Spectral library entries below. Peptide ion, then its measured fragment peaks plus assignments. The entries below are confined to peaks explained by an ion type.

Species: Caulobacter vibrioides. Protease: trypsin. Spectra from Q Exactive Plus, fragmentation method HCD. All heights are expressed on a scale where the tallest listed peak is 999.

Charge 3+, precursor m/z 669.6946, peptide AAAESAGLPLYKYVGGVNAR
143.082	999 <b2>;
1336.725	775 <y12>;
573.310	729 <y6>;
835.442	664 <y8>;
214.119	598 <b3>;
963.544	447 <y9>;
672.380	441 <y7>;
1126.607	388 <y10>;
201.088	380 <int AE>;
833.459	207 <y16++ isotope>;
753.926	198 <y14++>;
789.448	187 <y15++>;
211.145	182 <int LP>;
725.413	177 <y13++>;
832.955	176 <y16++>;
183.150	164 <int LP-CO>;
216.098	161 <int SAG>;
175.119	160 <y1>;
288.120	154 <int AES>;
502.305	140 <int PLYK>;
897.476	139 <y17++>;
173.092	139 <int AE-CO>;
329.182	121 <int SAGL>;
270.109	121 <int AES-H2O>
Confidence in the match: 99%

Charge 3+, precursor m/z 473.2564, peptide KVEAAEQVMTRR
645.338	999 <y11++>;
595.799	994 <y10++>;
531.281	432 <y9++>;
586.796	419 <y10-H2O++>;
175.119	394 <y1>;
395.723	188 <y6++>;
546.279	147 <y4-NH3>;
102.055	131 <imm. E>;
495.763	109 <y8++>;
229.118	92 <int VE>
Confidence in the match: 99%

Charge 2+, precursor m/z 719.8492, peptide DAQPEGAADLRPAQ
1124.563	999 <y11>;
101.071	682 <imm. Q>;
187.072	558 <b2>;
584.350	460 <y5>;
898.475	393 <y9>;
562.786	392 <y11++>;
159.076	329 <a2>;
699.376	148 <y6>;
770.412	147 <y7>;
199.107	131 <int PE-CO>;
1027.514	128 <y10>;
227.103	127 <int PE>;
315.131	104 <b3>;
315.166	88 <y3>;
471.269	85 <y4>
Confidence in the match: 99%